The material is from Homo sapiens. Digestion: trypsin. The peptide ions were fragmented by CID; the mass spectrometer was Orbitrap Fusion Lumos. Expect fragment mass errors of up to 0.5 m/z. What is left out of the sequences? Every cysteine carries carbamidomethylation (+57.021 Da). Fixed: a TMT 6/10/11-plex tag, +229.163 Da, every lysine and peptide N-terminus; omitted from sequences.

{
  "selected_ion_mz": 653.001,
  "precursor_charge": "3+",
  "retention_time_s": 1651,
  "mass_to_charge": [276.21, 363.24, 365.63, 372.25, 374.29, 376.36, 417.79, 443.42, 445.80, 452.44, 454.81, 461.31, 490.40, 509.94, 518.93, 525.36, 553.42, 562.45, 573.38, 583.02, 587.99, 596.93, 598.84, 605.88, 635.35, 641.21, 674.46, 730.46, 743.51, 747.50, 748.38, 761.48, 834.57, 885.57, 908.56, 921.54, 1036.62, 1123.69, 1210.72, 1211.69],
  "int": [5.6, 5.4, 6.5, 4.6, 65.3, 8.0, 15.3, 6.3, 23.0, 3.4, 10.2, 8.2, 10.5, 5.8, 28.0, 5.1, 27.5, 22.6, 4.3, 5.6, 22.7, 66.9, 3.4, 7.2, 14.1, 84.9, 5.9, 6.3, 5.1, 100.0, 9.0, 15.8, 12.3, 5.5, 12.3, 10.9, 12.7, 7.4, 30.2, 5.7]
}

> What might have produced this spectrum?
SQQTSFQSSPCNK (prob. 99%)

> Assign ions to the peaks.
374.29 = y4^2; 376.36 = y1; 417.79 = y5^2; 445.80 = b6-H2O^2; 452.44 = y6-H2O^2; 454.81 = b6^2; 461.31 = y6^2; 490.40 = y2; 509.94 = b7-H2O^2; 518.93 = b7^2; 525.36 = y7^2; 553.42 = b8-H2O^2; 562.45 = b8^2; 573.38 = b3; 596.93 = b9-H2O^2; 598.84 = y8^2; 605.88 = b9^2; 674.46 = b4; 730.46 = y4-NH3; 743.51 = b5-H2O; 747.50 = y4; 748.38 = y4 isotope; 761.48 = b5; 834.57 = y5; 908.56 = b6; 921.54 = y6; 1036.62 = b7; 1123.69 = b8; 1210.72 = b9; 1211.69 = b9 isotope

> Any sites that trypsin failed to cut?
None.

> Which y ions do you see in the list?
y1, y2, y4, y5, y6, y7 and y8.

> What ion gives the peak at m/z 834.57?
The m/z 834.57 peak is y5, meaning the last 5 residues (SPCNK), charge 1+.

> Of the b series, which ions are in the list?
b3, b4, b5, b6, b7, b8 and b9.